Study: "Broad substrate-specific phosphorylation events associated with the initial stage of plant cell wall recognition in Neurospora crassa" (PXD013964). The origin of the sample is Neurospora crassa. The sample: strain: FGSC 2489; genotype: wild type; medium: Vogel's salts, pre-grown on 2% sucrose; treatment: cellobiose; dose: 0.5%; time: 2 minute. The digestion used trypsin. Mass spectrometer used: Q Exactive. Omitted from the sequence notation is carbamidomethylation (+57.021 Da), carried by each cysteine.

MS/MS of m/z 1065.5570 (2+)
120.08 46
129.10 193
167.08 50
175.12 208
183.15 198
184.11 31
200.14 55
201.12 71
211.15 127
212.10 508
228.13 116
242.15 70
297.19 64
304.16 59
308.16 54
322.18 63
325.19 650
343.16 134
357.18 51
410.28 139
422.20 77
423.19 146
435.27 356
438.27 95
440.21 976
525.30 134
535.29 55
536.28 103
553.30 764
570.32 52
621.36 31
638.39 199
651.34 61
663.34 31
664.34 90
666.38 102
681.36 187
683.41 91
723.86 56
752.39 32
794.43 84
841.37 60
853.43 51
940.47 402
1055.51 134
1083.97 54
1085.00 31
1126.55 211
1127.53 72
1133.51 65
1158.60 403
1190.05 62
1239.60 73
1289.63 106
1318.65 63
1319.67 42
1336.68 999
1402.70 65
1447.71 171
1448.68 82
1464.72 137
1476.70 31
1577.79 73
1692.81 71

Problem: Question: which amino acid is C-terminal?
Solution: Arginine, R.

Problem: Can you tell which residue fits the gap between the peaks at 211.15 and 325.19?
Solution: The distance between the peaks is 114.04, which fits the residue mass of asparagine (N), 114.04.

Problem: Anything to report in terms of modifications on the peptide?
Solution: No.

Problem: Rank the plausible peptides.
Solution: IPNLDIQPIADSTTTDLFR, high, 99%

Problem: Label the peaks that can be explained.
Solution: 120.08 is imm F | 175.12 is y1+ | 183.15 is a2+ | 184.11 is internal-PN-CO | 200.14 is internal-NL-CO | 211.15 is b2+ | 212.10 is internal-PN | 228.13 is internal-NL | 242.15 is internal-IQ | 297.19 is a3+ | 308.16 is b3-NH3+ | 322.18 is y2+ | 325.19 is b3+ | 343.16 is internal-NLD | 357.18 is internal-DIQ | 410.28 is a4+ | 435.27 is y3+ | 438.27 is b4+ | 440.21 is internal-PNLD | 525.30 is a5+ | 535.29 is b5-H2O+ | 536.28 is b5-NH3+ | 553.30 is b5+ | 638.39 is a6+ | 651.34 is y5+ | 666.38 is b6+ | 681.36 is internal-PNLDIQ | 723.86 is y13-H2O++ | 752.39 is y6+ | 794.43 is b7+ | 853.43 is y7+ | 940.47 is y8+ | 1055.51 is y9+ | 1126.55 is y10+ | 1239.60 is y11+ | 1318.65 is y12-H2O+ | 1319.67 is y12-NH3+ | 1336.68 is y12+ | 1447.71 is y13-NH3+ | 1464.72 is y13+ | 1577.79 is y14+

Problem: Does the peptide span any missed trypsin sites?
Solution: The peptide contains none.

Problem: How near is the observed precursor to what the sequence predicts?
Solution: The calculated m/z comes out at 1065.5575, for an error of -0.5 ppm.